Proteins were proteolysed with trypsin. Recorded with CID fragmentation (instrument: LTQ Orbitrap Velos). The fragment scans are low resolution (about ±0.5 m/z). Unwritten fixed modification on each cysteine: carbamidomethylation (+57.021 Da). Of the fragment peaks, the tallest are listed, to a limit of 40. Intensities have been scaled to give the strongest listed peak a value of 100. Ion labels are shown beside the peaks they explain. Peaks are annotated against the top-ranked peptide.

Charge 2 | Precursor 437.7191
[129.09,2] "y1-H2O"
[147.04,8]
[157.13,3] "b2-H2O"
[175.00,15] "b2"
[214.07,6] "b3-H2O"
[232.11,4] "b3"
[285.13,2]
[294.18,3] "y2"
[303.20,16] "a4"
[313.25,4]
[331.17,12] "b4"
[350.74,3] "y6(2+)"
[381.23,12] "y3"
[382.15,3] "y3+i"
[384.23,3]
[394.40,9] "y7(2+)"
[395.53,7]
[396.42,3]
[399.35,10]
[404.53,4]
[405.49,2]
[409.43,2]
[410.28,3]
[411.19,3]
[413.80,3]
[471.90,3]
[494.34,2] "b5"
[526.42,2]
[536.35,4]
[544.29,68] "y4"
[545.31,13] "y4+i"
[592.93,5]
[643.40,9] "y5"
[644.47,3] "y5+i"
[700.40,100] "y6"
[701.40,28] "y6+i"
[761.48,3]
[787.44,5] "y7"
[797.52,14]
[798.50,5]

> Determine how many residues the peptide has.
A total of 8 residues.

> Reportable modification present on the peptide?
None to report.

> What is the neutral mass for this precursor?
With 1.00728 as the proton mass, (m/z − 1.00728) × 2 = 873.424 Da.

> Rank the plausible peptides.
SSGVYSFK (confidence 99%)

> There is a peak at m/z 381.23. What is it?
m/z 381.23 is labelled y3, which refers to the last 3 residues (SFK), charge 1+.